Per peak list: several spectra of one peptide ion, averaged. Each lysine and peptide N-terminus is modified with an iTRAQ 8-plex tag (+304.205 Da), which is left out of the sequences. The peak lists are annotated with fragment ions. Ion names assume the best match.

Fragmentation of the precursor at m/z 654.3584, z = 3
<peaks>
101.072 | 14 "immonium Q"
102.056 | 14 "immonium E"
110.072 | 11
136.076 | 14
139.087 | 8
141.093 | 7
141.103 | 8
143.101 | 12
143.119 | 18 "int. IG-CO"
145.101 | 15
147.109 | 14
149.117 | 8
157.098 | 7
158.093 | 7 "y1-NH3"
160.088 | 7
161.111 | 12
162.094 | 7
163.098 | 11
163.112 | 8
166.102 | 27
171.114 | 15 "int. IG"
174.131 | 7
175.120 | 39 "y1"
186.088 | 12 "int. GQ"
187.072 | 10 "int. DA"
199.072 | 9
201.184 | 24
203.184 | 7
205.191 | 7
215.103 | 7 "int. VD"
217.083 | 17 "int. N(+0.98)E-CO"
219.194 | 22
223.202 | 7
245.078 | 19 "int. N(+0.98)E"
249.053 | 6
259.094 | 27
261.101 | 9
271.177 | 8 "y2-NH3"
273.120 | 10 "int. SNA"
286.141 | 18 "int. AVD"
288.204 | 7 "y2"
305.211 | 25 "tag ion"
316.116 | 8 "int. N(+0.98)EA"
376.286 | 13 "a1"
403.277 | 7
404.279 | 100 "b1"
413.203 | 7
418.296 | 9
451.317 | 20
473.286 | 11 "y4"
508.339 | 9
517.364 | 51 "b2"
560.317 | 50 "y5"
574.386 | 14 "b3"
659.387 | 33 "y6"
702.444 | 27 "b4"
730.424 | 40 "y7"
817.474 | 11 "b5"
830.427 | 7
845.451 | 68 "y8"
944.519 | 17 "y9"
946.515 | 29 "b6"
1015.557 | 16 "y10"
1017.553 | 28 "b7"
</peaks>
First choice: VIGQN(+0.98)EAVDAVSNAIR
Assignment confidence: 0.99
Mods: deamidation on N5
Elemental formula: C76[13C]7H141N24[15N]O29
Intensity explained: 68%
Cleavages seen: 14 of 15
Source protein: Chaperone protein ClpB (clpB, P63284)
Position in protein: 570-585
Protein's organism: Escherichia coli
Order taken from the database: N13-A14

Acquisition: The sample was prepared from Escherichia coli. Fragmentation technique: HCD.